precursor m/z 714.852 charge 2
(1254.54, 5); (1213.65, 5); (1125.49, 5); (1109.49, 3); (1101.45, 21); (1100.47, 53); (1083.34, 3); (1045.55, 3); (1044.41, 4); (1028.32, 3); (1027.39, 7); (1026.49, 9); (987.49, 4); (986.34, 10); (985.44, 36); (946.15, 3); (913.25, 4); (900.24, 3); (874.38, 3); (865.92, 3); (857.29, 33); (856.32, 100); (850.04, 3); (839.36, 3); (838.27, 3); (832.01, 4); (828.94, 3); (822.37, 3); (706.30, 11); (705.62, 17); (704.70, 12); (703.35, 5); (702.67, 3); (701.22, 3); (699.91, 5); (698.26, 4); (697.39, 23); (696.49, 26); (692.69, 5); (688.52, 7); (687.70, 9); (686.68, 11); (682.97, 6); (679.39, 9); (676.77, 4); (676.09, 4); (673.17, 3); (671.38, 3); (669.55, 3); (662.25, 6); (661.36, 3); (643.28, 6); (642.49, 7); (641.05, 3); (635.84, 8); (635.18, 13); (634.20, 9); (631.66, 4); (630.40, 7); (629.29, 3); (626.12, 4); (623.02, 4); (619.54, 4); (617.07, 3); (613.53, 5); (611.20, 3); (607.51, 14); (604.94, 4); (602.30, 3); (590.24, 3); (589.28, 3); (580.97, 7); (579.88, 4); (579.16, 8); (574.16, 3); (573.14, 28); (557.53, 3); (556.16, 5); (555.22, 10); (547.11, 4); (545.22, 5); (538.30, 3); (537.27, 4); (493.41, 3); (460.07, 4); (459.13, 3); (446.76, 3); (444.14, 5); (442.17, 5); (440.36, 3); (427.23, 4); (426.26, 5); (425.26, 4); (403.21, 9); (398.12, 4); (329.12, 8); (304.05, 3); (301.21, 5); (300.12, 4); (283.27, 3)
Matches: {"GSAIDEPENIVER": 0.99}
PTMs: none | Formula: C59H97N17O24 | Monoisotopic mass: 1427.6892 Da | Matched intensity: 52% | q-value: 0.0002 | Protein: Elongation factor G, chloroplastic (KP509_30G070700, A0A8T2R4L1) | Precursor neutral mass: 1427.689 Da | Residues the ladder does not order: S2-A3, P7-E8
Peak annotations: y2+ +ER at 304.05, y3+ +V at 403.21, y5+ +NI at 630.40, y7+ +PE at 856.32, y8+ +E at 985.44, y9+ +D at 1100.47, y10+ +I at 1213.65, y10++ at 607.51, y12++ +SA at 686.68, b4+ at 329.12, b5+ +D at 444.14, b6+ +E at 573.14, b9+ +PEN at 913.25, b10+ +I at 1026.49, b11+ +V at 1125.49, b12+ +E at 1254.54, b6-H2O+ at 555.22, a4+ at 301.21, a6+ at 545.22, precursor-H2O++ at 705.62, b6+ iso1 at 574.16, y7+ iso1 at 857.29, y8+ iso1 at 986.34, b10+ iso1 at 1027.39, y9+ iso1 at 1101.45

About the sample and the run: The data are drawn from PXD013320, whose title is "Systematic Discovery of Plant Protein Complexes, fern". Sample source (organism): Ceratopteris richardii. The sample: run type: fraction series; material: frond extract; extract: native extract, size exclusion chromatography. Digestion of the proteins employed trypsin. MS used: Orbitrap Fusion. The fragment scans are low resolution (about ±0.5 m/z).